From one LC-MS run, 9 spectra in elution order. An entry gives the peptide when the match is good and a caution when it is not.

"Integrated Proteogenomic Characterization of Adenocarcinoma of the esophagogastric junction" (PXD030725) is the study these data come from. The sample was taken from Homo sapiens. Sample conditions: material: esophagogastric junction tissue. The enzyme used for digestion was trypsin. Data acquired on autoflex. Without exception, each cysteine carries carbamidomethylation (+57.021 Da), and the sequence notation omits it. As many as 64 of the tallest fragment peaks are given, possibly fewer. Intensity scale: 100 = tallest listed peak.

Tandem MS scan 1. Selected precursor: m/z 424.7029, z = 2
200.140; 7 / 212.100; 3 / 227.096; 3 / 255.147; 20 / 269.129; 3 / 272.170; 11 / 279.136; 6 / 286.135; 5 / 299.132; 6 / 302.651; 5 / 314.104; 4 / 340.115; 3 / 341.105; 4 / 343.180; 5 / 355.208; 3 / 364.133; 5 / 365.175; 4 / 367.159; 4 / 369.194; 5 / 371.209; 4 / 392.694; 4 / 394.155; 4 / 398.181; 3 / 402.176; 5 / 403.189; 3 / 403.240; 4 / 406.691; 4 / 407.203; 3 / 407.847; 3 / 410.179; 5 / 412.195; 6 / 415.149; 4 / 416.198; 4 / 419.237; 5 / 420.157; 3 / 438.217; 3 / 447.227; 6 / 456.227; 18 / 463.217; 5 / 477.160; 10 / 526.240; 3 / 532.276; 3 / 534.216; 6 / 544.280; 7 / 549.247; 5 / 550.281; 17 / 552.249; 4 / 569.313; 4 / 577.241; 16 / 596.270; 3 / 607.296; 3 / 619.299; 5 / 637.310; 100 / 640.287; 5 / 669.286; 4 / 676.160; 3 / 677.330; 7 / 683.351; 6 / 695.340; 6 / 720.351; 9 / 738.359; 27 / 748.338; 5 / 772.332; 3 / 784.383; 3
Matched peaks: 637.310 is y5, 255.147 is y2-NH3, 550.281 is y4, 577.241 is b5, 272.170 is y2, 720.351 is y6, 299.132 is b3, 549.247 is a5, 619.299 is y5-H2O, 419.237 is y3, 416.198 is prec-NH3^2, 212.100 is b2
Sequence: QT[-18.0106]SMFPR
Match confidence: 65%
Alternative assignments: none close

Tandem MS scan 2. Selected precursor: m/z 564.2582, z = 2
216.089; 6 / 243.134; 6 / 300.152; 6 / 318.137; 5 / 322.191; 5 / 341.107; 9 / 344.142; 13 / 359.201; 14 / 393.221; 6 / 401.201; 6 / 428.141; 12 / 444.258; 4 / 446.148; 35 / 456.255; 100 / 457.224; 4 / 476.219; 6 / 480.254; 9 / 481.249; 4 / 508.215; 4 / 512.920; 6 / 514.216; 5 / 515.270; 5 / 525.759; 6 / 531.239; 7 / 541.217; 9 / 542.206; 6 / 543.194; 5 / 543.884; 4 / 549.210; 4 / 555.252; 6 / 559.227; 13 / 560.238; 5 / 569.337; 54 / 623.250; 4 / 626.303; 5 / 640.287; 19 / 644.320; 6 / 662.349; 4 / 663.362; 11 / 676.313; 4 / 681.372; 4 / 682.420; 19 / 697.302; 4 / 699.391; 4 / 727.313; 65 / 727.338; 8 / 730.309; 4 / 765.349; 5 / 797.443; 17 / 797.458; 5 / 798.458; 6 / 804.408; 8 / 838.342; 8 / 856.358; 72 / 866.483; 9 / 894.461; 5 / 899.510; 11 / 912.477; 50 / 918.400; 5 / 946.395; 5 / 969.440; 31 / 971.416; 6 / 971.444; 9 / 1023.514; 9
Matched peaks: 856.358 is y7, 727.313 is y6, 969.440 is y8, 640.287 is y5, 480.254 is y4, 838.342 is y7-H2O, 476.219 is y8-H2O^2, 555.252 is prec-H2O^2, 393.221 is y3, 401.201 is b4
Sequence: SALESCSFAR
Match confidence: 99%
Alternative assignments: none close
Explained intensity: 28%

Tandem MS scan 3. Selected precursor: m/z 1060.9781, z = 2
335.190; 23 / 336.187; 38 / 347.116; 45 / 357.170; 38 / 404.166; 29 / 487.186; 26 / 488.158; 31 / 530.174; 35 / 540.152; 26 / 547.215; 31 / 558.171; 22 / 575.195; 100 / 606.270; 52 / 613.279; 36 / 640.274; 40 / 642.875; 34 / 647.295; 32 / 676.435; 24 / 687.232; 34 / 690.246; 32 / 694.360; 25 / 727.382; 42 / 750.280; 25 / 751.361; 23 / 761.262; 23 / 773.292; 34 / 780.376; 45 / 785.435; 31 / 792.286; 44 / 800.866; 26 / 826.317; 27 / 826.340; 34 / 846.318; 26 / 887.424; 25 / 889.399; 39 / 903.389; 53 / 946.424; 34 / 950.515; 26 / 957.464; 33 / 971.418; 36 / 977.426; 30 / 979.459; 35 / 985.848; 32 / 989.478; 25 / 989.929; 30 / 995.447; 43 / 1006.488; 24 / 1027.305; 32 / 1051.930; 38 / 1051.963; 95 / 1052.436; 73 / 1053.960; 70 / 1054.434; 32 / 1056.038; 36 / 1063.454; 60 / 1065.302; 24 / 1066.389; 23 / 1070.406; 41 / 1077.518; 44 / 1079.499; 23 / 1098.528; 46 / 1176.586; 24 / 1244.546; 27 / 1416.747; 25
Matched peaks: 575.195 is b5, 1051.963 is prec-H2O^2, 1077.518 is y10, 995.447 is y19-NH3^2, 773.292 is b7, 946.424 is y18^2, 488.158 is b4, 826.317 is b8-H2O, 1244.546 is b12, 1176.586 is y11, 1006.488 is y9, 335.190 is y3, 558.171 is b5-NH3
Sequence: NN[+0.9840]EESPTATVAEQGEDITSK
Match confidence: 50%
Alternative assignments: N[+0.9840]NEESPTATVAEQGEDITSK (prob. 20%)

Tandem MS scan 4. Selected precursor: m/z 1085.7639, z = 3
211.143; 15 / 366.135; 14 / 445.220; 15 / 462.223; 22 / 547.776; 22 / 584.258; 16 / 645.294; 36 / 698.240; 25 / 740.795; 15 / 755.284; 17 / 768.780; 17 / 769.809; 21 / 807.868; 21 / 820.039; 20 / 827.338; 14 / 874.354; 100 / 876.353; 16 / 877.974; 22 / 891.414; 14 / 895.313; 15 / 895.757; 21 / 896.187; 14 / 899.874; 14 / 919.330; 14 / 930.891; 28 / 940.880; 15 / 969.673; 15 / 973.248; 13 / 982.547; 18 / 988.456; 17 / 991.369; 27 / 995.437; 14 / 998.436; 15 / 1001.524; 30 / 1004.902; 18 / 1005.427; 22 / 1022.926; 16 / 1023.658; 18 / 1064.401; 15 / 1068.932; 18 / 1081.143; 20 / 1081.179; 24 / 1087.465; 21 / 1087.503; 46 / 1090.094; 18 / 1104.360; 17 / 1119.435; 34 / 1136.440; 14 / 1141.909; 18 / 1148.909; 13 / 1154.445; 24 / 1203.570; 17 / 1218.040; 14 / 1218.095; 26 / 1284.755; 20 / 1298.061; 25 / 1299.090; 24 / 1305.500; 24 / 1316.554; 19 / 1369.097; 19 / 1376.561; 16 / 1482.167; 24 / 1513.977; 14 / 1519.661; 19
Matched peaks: none made
Sequence: no peptide assigned

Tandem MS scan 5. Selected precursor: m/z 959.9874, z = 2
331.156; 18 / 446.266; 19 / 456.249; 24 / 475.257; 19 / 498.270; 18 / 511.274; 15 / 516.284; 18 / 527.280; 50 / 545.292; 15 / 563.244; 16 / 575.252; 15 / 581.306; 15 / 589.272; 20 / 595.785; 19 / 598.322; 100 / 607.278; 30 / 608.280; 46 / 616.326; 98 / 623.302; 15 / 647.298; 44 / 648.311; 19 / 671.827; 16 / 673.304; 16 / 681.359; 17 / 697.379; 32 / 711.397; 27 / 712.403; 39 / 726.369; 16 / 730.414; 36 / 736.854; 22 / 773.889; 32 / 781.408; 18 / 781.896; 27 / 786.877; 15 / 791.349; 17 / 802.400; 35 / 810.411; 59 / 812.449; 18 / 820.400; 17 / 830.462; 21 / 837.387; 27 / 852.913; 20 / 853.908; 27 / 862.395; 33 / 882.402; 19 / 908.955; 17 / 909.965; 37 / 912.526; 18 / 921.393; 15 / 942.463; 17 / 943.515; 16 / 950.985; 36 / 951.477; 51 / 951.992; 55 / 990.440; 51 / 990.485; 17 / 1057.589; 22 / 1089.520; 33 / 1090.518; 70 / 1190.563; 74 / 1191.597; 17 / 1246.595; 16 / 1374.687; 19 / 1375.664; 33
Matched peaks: 598.322 is b7-H2O, 616.326 is b7, 1190.563 is y10, 951.477 is prec-NH3^2, 990.440 is y8, 527.280 is b6-H2O, 647.298 is y5, 950.985 is prec-H2O^2, 802.400 is y15^2, 1089.520 is y9, 862.395 is y7, 773.889 is y14^2, 711.397 is b8-H2O, 456.249 is b5-H2O, 1057.589 is b11, 830.462 is b9, 1374.687 is y12, 595.785 is y10^2, 812.449 is b9-H2O, 545.292 is b6
Sequence: TLTGTAALTVQSQEDN[+0.9840]LR
Match confidence: 90%
Alternative assignments: none close
Explained intensity: 43%

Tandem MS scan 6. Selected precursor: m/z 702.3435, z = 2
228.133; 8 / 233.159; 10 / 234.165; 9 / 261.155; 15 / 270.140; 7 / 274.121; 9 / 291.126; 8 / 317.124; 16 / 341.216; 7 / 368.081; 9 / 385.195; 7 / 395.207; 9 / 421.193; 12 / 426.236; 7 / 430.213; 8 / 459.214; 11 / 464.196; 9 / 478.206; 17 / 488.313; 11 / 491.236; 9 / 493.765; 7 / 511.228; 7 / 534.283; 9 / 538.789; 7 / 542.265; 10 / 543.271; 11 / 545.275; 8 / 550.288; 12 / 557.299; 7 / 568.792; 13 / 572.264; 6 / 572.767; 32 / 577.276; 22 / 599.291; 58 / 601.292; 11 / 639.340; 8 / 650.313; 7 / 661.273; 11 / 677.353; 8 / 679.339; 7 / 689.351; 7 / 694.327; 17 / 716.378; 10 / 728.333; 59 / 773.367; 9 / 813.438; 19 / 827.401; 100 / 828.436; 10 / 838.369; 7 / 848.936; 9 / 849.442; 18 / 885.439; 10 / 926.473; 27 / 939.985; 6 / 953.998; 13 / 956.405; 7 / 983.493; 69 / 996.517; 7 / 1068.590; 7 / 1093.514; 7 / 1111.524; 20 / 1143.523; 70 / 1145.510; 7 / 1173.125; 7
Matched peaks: 827.401 is y7, 1143.523 is y10, 983.493 is y9, 728.333 is y6, 599.291 is y5, 926.473 is y8, 577.276 is b5, 478.206 is b4, 317.124 is int(CGV), 261.155 is b2, 421.193 is b3, 542.265 is y4, 395.207 is y3, 274.121 is int(LC), 430.213 is int(LCGV), 572.264 is y10^2
Sequence: FLCGVVEGFYGR
Match confidence: 99%
Alternative assignments: none close
Explained intensity: 52%

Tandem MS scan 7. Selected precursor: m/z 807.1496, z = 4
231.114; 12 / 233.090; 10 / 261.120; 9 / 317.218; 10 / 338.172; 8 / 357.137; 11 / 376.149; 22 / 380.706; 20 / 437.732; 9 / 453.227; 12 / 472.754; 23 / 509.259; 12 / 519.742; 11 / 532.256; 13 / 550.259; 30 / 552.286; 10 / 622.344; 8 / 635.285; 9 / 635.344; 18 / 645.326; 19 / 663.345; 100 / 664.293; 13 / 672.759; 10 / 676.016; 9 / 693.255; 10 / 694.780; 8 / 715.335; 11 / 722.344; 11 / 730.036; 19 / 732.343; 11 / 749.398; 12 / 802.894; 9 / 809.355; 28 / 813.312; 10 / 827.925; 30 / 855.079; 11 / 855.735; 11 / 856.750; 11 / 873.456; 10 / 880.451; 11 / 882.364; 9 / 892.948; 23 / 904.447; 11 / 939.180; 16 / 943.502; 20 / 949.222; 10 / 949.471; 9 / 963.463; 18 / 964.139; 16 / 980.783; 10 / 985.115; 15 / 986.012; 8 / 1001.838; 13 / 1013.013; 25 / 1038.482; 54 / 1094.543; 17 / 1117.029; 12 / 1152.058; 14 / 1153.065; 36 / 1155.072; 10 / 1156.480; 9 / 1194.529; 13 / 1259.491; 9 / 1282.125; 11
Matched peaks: 663.345 is b6, 1038.482 is b9, 827.925 is y14^2, 550.259 is b5, 1013.013 is y18^2, 376.149 is int(PYD), 380.706 is b7^2, 645.326 is b6-H2O, 730.036 is y19^3, 963.463 is y25^3, 635.344 is a6, 1094.543 is y19^2, 1152.058 is y20^2, 532.256 is b5-H2O, 749.398 is y6, 453.227 is b8-H2O^2, 1117.029 is b20^2, 519.742 is b9^2, 855.079 is y22^3, 1282.125 is y22^2, 880.451 is y7, 552.286 is y14^3, 802.894 is prec-NH3^4, 261.120 is int(PY)
Sequence: HSLPDLPYDYGALEPHIN[+0.9840]AQIMQLHHSK
Match confidence: 60%
Alternative assignments: HSLPDLPYDYGALEPHINAQ[+0.9840]IMQLHHSK (prob. 20%)

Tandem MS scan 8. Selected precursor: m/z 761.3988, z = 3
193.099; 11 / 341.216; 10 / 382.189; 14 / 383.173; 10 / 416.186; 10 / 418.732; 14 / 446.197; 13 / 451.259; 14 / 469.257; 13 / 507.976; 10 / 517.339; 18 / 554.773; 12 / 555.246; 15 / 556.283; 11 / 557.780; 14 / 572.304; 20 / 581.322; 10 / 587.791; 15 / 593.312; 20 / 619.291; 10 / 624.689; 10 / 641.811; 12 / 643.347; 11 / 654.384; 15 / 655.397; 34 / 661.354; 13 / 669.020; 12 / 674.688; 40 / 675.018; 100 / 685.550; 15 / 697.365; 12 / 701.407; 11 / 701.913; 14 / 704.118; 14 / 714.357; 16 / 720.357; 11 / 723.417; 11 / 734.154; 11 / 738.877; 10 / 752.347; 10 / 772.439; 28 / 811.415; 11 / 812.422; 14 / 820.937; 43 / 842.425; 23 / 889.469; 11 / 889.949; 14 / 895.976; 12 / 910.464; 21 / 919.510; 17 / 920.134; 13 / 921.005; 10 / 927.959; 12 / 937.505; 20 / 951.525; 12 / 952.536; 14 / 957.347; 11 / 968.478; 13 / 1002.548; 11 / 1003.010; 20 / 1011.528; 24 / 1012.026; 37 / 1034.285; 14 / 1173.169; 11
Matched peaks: 820.937 is y15^2, 674.688 is y18^3, 1012.026 is y18^2 isotope, 1011.528 is y18^2, 572.304 is y10^2, 1003.010 is y18-NH3^2, 517.339 is y5, 714.357 is y13-NH3^2, 654.384 is y6, 812.422 is y15-NH3^2, 889.469 is y16^2
Sequence: FIPFHPVTAENDFLHSLLGK
Match confidence: 70%
Alternative assignments: none close

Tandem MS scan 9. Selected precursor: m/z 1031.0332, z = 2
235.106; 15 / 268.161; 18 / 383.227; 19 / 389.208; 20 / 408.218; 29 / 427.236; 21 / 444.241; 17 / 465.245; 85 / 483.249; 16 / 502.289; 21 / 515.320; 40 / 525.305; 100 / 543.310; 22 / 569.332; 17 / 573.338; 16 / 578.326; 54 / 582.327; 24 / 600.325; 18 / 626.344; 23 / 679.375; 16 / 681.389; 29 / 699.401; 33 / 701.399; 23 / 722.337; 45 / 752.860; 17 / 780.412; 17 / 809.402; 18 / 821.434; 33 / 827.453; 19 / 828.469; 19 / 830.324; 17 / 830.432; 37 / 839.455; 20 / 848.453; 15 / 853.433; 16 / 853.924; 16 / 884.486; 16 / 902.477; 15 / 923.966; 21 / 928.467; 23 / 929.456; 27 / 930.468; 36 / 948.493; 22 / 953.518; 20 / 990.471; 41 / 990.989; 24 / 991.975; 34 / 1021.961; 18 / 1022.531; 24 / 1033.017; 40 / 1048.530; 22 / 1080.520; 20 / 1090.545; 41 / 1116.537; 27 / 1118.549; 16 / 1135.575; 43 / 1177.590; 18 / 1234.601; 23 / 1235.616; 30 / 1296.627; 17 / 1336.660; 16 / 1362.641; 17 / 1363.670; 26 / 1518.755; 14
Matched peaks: none made
Sequence: unknown